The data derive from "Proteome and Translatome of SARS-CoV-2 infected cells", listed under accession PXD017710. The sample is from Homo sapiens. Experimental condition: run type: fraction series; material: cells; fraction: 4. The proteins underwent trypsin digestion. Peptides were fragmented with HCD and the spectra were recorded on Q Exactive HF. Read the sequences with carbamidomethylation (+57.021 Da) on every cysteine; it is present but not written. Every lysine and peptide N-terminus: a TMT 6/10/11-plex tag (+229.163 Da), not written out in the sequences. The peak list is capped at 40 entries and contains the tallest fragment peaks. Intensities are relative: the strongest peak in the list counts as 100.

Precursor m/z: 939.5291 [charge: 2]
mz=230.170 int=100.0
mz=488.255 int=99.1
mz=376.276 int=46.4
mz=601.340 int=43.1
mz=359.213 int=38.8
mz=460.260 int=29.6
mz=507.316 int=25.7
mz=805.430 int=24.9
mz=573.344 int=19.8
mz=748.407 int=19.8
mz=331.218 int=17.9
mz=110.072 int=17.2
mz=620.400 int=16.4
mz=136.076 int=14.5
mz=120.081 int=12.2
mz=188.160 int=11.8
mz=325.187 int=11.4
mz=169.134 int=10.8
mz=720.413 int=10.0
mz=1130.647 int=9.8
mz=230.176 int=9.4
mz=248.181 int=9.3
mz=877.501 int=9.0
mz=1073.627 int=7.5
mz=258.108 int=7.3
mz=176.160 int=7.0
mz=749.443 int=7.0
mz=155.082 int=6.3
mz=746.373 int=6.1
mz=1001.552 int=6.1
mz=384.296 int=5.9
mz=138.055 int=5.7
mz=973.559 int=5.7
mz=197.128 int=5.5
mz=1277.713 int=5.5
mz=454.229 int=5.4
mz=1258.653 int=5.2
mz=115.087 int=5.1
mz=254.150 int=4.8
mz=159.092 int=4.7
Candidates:
  EEIFGPVQQ(deam)IMK	confident
Mods: deamidation on Q9; Chemical formula: C80[13C]8H142N16[15N]2O24S; Calculated monoisotopic mass: 1877.0374 Da; Precursor error: +3.3 ppm; Intensity explained: 86%; Cleavages seen: 10 of 11; Source protein: Aldehyde dehydrogenase 1A1 (ALDH1A1, P00352); Order taken from the database: P6-V7
Peak labels: 120.081: immonium F; 155.082: int GP; 169.134: int PV-CO; 197.128: int PV; 230.170: cleaved tag; 254.150: int GPV; 258.108: int QQ(deam); 325.187: int PVQ; 331.218: a1; 359.213: b1; 376.276: y1; 454.229: int PVQQ(deam); 460.260: a2; 488.255: b2; 507.316: y2; 573.344: a3; 601.340: b3; 620.400: y3; 720.413: a4; 748.407: b4; 749.443: y4; 805.430: b5; 877.501: y5; 973.559: a7; 1001.552: b7; 1073.627: y7; 1130.647: y8; 1258.653: b9; 1277.713: y9